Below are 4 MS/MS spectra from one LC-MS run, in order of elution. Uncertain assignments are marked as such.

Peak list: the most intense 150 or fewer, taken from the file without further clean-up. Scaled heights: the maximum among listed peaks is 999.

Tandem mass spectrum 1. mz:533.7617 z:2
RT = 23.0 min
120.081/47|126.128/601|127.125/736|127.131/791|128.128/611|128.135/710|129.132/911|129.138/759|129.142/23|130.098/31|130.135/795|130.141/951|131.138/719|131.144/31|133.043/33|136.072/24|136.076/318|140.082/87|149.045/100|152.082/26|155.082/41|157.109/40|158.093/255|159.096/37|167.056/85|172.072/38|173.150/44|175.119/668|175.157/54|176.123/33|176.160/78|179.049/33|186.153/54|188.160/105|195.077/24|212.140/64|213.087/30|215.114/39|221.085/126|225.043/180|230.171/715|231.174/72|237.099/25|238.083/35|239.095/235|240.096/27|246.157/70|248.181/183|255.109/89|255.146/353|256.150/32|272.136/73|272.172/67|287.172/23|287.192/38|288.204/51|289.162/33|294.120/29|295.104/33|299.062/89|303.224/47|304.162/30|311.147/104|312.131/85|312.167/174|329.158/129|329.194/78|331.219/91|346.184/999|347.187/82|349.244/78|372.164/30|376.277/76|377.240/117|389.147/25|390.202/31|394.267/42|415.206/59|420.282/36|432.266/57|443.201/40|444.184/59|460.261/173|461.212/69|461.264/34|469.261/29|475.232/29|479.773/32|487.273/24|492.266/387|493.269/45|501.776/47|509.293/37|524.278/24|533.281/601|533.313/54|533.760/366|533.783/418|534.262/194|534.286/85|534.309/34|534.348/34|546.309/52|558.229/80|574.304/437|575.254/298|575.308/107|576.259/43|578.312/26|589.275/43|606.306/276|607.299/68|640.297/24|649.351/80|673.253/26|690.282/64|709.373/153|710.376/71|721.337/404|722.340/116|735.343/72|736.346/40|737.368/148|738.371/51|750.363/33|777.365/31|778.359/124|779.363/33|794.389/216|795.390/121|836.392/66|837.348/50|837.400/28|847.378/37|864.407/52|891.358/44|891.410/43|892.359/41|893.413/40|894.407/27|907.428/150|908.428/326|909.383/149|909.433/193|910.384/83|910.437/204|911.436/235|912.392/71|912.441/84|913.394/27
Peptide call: [TMT6plex]-FDNN[Deamidated]GNR
Estimated probability: 0.99
Other contenders: none
Theoretical neutral mass: 1065.5042 Da
Precursor error: +4.3 ppm
Taxon: Mus musculus
Ions assigned: y1 at 175.119, y2 at 289.162, y3 at 346.184, y4 at 461.212, y5 at 575.254, y6 at 690.282, b1 at 377.240, b2 at 492.266, b3 at 606.306, b4 at 721.337, b5 at 778.359, y1-H2O at 157.109, y1-NH3 at 158.093, y2-NH3 at 272.136, y3-NH3 at 329.158, y4-H2O at 443.201, y4-NH3 at 444.184, y5-NH3 at 558.229, y6-NH3 at 673.253, a1 at 349.244, a3 at 578.312, a5 at 750.363, prec(2+) at 533.760, imm. F at 120.081, tag ion at 230.171, reporter at 126.128, reporter at 127.125, reporter at 127.131, reporter at 128.128, reporter at 128.135, reporter at 129.132, reporter at 129.138, reporter at 129.142, reporter at 130.135, reporter at 130.141, reporter at 131.138, reporter at 131.144, y1-NH3 isotope at 159.096, y1 isotope at 176.123, tag ion isotope at 231.174, y3 isotope at 347.187, b2 isotope at 493.269, prec(2+) isotope at 534.262, y5 isotope at 576.259, b4 isotope at 722.340, b5 isotope at 779.363

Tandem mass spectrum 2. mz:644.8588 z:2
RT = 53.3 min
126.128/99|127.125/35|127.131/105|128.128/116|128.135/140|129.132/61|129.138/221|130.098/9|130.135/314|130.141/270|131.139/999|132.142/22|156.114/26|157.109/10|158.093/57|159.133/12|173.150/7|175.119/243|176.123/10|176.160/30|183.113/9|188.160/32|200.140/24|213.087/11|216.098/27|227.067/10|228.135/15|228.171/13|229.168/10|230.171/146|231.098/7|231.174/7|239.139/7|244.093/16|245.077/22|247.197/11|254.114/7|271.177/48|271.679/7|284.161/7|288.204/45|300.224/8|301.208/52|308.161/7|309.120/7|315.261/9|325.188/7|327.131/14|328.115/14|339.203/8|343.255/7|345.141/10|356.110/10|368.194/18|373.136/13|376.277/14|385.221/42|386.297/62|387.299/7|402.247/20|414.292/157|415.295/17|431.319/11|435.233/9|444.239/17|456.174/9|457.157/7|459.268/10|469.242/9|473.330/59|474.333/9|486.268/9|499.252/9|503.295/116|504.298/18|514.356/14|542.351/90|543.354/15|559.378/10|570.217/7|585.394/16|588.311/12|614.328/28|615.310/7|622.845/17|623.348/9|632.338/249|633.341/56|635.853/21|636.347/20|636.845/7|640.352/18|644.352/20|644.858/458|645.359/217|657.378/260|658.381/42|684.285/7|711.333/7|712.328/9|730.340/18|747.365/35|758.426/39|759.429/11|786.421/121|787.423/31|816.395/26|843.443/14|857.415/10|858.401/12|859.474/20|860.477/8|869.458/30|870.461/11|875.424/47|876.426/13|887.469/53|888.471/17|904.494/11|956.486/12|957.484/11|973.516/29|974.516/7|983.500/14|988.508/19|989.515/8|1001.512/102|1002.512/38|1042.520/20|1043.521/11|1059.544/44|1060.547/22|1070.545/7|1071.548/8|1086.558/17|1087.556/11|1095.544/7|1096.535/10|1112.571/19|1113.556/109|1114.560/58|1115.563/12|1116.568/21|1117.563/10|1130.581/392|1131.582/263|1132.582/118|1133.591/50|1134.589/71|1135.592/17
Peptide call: no confident match

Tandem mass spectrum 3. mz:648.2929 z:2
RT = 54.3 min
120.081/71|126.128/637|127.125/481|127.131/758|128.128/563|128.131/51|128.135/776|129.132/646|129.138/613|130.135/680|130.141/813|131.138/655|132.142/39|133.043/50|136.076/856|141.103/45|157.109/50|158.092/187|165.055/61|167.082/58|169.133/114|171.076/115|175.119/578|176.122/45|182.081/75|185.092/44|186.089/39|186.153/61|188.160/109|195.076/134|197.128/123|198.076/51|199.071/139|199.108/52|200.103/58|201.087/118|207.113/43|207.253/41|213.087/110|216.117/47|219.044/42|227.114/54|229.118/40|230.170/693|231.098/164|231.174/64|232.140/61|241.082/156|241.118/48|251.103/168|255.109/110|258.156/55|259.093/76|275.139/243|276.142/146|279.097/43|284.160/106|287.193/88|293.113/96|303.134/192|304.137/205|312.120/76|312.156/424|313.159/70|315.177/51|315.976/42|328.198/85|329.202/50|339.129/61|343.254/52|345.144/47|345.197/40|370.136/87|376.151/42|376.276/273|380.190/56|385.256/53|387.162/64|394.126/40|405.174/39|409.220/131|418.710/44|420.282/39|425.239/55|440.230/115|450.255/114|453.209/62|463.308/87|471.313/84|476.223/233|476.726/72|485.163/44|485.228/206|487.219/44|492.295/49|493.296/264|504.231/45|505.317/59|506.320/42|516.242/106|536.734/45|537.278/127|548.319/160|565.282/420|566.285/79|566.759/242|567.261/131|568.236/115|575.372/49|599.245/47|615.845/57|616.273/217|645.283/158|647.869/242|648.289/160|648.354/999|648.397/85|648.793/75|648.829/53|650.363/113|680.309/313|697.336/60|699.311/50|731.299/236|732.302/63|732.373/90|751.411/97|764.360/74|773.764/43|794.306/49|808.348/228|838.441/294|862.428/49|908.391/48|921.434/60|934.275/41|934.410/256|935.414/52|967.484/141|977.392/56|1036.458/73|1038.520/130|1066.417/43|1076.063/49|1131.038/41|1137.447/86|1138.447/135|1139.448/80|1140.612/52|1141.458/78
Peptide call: [TMT6plex]-GYDDRDYY
Estimated probability: 0.95
Other contenders: none
Theoretical neutral mass: 1294.5669 Da
Precursor error: +3.4 ppm
Taxon: Mus musculus
Ions assigned: y1 at 182.081, y2 at 345.144, y4 at 616.273, y5 at 731.299, b1 at 287.193, b2 at 450.255, b3 at 565.282, b4 at 680.309, b5(2+) at 418.710, b6(2+) at 476.223, y4-NH3 at 599.245, b6-NH3 at 934.410, prec(2+) at 648.289, internal DDR at 387.162, internal YDD at 394.126, imm. Y at 136.076, tag ion at 230.170, reporter at 126.128, reporter at 127.125, reporter at 127.131, reporter at 128.128, reporter at 128.131, reporter at 128.135, reporter at 129.132, reporter at 129.138, reporter at 130.135, reporter at 130.141, reporter at 131.138, reporter isotope at 132.142, tag ion isotope at 231.174, b6(2+) isotope at 476.726, b3 isotope at 566.285, prec(2+) isotope at 648.793, y5 isotope at 732.302, b6-NH3 isotope at 935.414

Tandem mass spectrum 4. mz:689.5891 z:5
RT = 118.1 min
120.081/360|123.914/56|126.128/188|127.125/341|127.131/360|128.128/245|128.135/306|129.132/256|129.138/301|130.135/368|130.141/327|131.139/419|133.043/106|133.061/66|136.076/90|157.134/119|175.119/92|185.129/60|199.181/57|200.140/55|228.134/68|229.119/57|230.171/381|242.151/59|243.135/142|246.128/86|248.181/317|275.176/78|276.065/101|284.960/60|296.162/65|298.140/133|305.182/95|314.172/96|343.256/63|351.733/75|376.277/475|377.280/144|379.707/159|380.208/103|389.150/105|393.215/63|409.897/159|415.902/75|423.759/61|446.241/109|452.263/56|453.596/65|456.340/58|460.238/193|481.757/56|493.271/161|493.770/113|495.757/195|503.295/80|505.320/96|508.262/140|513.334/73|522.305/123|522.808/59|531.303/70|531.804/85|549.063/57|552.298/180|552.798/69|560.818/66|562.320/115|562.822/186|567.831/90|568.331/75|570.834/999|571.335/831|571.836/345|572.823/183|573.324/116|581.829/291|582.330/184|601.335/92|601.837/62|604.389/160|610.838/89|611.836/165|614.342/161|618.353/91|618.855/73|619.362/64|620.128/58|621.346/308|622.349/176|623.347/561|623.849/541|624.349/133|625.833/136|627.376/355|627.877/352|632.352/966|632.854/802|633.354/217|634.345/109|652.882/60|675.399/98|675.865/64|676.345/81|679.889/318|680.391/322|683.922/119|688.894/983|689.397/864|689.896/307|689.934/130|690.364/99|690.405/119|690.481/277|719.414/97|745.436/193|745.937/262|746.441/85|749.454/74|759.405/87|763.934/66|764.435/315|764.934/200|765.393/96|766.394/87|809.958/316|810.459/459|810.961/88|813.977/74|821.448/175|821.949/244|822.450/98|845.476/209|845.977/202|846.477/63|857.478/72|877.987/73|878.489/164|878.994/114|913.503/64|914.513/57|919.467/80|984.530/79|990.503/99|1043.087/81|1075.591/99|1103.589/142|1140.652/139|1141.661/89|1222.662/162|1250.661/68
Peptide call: [TMT6plex]-K[TMT6plex]DGSASGTTLLEALDC[Carbamidomethyl]ILPPTRPTDK[TMT6plex]
Estimated probability: 0.99
Other contenders: none
Theoretical neutral mass: 3442.8950 Da
Precursor error: +4.1 ppm
Taxon: Mus musculus
Ions assigned: y1 at 376.277, y7(2+) at 522.305, y8 at 1140.652, y8(2+) at 570.834, y9(2+) at 627.376, y10(2+) at 683.922, y11(2+) at 763.934, y12(2+) at 821.448, y13(2+) at 877.987, y14(2+) at 913.503, b2(2+) at 351.733, b4(2+) at 423.759, b7(2+) at 531.303, b8(2+) at 581.829, b9(2+) at 632.352, b11(2+) at 745.436, b12(2+) at 809.958, b13(2+) at 845.476, y8-NH3(2+) at 562.320, y10-NH3(2+) at 675.399, b8-H2O(2+) at 572.823, b9-H2O(2+) at 623.347, b10-H2O(2+) at 679.889, internal AL-CO at 157.134, internal AL at 185.129, internal LD at 229.119, internal LE at 243.135, internal DC[Carbamidomethyl] at 276.065, internal PPT at 296.162, internal LEA at 314.172, internal LDC[Carbamidomethyl] at 389.150, internal PPTR at 452.263, imm. C(cam) at 133.043, tag ion at 230.171, reporter at 126.128, reporter at 127.125, reporter at 127.131, reporter at 128.128, reporter at 128.135, reporter at 129.132, reporter at 129.138, reporter at 130.135, reporter at 130.141, reporter at 131.139, y1 isotope at 377.280, y7(2+) isotope at 522.808, b7(2+) isotope at 531.804, y8(2+) isotope at 571.335, y8(2+) 2nd isotope at 571.836, b8-H2O(2+) isotope at 573.324, b8(2+) isotope at 582.330, b9-H2O(2+) isotope at 623.849, b9-H2O(2+) 2nd isotope at 624.349, y9(2+) isotope at 627.877, b9(2+) isotope at 632.854, b9(2+) 2nd isotope at 633.354, b10-H2O(2+) isotope at 680.391, b11(2+) isotope at 745.937, b11(2+) 2nd isotope at 746.441, b12(2+) isotope at 810.459, b12(2+) 2nd isotope at 810.961, y12(2+) isotope at 821.949, y12(2+) 2nd isotope at 822.450, b13(2+) isotope at 845.977, b13(2+) 2nd isotope at 846.477, y8 isotope at 1141.661

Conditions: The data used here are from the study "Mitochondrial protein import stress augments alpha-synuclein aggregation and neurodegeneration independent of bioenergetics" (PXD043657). The sample was obtained from Mus musculus. Conditions of this sample: material: spinal cord, Triton X-100 insoluble fraction; extract: 0.5% Triton X-100 insoluble fraction. Cleaved with trypsin. Instrument used: Orbitrap Fusion Lumos.